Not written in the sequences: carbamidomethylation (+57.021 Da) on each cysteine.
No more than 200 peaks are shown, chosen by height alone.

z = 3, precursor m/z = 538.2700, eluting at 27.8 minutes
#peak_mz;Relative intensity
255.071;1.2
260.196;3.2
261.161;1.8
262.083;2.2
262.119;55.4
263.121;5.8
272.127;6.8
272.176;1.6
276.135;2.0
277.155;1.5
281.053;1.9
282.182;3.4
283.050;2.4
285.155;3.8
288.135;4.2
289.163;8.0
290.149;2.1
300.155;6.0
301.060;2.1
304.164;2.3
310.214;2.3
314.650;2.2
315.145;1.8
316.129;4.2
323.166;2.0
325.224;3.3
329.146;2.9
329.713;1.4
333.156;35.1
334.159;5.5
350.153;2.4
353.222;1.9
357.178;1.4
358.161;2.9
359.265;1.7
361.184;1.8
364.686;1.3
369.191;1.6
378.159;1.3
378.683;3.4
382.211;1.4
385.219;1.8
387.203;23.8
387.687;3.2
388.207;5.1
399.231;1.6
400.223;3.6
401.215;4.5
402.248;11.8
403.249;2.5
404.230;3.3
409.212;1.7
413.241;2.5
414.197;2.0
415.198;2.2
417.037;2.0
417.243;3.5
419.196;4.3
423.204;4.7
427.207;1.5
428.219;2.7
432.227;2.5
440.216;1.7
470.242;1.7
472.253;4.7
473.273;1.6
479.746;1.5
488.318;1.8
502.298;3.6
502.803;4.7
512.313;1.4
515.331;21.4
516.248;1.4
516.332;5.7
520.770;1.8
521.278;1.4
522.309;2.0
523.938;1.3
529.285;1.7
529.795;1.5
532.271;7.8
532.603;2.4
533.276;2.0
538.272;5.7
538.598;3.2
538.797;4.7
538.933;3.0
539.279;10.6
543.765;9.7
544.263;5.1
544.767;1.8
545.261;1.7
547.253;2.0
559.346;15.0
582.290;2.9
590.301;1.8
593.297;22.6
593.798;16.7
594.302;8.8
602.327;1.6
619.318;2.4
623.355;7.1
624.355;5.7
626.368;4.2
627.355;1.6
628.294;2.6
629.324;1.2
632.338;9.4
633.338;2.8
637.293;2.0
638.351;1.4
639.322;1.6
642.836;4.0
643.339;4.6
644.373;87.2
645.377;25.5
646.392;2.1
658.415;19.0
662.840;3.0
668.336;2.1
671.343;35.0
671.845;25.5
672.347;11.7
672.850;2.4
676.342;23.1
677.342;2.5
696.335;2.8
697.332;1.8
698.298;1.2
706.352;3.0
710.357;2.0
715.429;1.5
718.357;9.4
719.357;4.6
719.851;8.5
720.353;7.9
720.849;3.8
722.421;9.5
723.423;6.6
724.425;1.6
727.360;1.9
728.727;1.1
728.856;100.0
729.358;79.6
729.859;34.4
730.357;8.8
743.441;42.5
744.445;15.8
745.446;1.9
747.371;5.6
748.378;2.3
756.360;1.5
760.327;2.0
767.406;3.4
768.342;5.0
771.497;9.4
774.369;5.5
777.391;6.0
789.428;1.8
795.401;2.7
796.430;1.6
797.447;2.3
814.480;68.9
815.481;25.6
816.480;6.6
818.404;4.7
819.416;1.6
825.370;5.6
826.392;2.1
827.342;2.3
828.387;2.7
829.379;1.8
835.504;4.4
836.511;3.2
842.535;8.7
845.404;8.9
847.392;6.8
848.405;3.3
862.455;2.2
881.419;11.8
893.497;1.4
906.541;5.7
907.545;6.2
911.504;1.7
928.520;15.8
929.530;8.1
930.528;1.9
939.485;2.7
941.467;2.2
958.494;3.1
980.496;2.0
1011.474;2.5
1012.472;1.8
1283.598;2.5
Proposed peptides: no confident match

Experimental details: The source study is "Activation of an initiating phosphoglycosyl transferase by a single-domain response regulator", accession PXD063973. The analysed material came from Myxococcus xanthus DK 1622. Conditions of this sample: strain: DK1622 background; material: cells. The peptides come from proteins digested with trypsin. Spectra were acquired by HCD fragmentation; the instrument was Orbitrap Exploris 480.